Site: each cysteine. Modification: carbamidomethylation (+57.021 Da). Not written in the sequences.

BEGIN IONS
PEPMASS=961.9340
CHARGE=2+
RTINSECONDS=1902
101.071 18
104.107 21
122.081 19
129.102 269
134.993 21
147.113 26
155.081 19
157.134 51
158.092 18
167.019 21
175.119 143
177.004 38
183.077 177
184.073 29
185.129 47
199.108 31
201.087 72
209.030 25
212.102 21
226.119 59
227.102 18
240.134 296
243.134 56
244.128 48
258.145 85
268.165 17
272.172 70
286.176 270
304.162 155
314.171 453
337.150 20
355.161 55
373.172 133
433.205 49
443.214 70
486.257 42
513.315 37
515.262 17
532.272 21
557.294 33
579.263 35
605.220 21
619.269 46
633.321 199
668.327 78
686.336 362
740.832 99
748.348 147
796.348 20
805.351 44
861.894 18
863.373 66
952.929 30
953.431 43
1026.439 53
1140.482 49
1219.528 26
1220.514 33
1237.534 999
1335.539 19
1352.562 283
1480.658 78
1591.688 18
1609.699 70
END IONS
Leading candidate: [Acetyl]-SAIEKDPNYDDTVEER - near certain
Mods: acetylation on the N-terminus
Formula: C80H123N21O34
Calculated mass: 1921.8541 Da
Error: -0.4 ppm
Explained intensity: 86%
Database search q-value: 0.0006
Order not fixed by the main ion series: S1-A2
Annotation:
157.134,internal-AI-CO
158.092,y1-NH3
175.119,y1
183.077,b2-H2O
185.129,internal-AI
201.087,b2
212.102,internal-PN
240.134,internal-EK-H2O
243.134,internal-IE
244.128,internal-KD
258.145,internal-EK
286.176,a3
304.162,y2
314.171,b3
355.161,internal-EKD-H2O
373.172,internal-EKD
433.205,y3
443.214,b4
486.257,internal-IEKD
532.272,y4
579.263,b10-H2O++
605.220,internal-PNYDD
619.269,y10++
633.321,y5
668.327,b6-H2O
686.336,b6
740.832,y12++
748.348,y6
796.348,y13-H2O++
805.351,y13++
861.894,y14++
863.373,y7
952.929,p-H2O++
953.431,p-H2O++ iso1
1026.439,y8
1140.482,y9
1219.528,y10-H2O
1220.514,y10-NH3
1237.534,y10
1335.539,y11-NH3
1352.562,y11
1480.658,y12
1591.688,y13-H2O
1609.699,y13

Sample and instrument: Organism(s): Macrostomum lignano. The sample: strain: DV1. Proteins were proteolysed with trypsin. MS instrument: Q Exactive | fragmentation: HCD.